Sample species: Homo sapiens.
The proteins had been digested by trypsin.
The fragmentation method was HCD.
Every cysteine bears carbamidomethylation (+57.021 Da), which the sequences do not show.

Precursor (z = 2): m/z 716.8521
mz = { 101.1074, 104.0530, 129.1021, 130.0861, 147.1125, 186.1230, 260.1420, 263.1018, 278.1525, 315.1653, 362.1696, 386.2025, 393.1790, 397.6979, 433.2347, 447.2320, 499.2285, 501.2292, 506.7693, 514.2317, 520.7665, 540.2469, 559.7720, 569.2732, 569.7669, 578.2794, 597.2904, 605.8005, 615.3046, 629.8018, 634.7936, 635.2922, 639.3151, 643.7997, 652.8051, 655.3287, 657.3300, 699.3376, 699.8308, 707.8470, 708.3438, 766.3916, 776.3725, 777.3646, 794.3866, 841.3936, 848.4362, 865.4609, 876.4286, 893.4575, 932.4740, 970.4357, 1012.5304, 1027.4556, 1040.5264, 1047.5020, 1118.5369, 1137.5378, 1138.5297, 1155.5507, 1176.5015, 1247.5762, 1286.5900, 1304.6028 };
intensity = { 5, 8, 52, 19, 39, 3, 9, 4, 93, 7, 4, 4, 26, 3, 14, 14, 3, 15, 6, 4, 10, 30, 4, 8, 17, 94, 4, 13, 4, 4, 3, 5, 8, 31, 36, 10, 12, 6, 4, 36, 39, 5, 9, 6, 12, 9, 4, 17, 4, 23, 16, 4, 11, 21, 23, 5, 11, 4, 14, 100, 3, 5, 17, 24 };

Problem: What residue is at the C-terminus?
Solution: K, that is, lysine.

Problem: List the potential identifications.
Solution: {"KGEADRHVFDMK": 0.99}

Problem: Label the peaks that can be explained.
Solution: 1155.55: b10, 578.28: b10²⁺, 278.15: y2, 129.10: y1-H2O, 708.34: p-NH3²⁺, 147.11: y1, 652.81: y11²⁺, 707.85: p-H2O²⁺, 643.80: b11²⁺, 540.25: y4, 393.18: y3, 1304.60: y11, 893.46: b8, 1040.53: b9, 130.09: y1-NH3, 1286.59: b11, 569.77: b10-NH3²⁺, 865.46: a8, 932.47: y7, 501.23: b5, 447.23: b8²⁺, 1138.53: b10-NH3, 794.39: b7, 657.33: b6, 1118.54: y9, 1012.53: a9, 520.77: b9²⁺, 260.14: y2-H2O, 776.37: y6, 104.05: M immonium, 569.27: b10-H2O²⁺, 639.32: y5, 315.17: b3, 777.36: b7-NH3, 1047.50: y8, 766.39: a7, 1247.58: y10, 101.11: a1, 635.29: b11-NH3²⁺, 263.10: FD internal, 1137.54: b10-H2O, 876.43: b8-NH3, 559.77: y9²⁺, 362.17: VFD internal, 386.20: b4, 186.12: b2, 397.70: b7²⁺, 634.79: b11-H2O²⁺, 499.23: HVFD internal

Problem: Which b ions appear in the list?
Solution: b2, b3, b4, b5, b6, b7, b8, b9, b10 and b11.

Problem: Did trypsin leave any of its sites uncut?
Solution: 2 missed: after K1 and R6.

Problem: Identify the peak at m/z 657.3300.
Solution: m/z 657.3300 is labelled b6, which refers to the first 6 residues (KGEADR), charge 1+.

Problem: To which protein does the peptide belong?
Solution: GTP-binding protein 4 (GTPBP4, Q9BZE4), residues 606 to 617.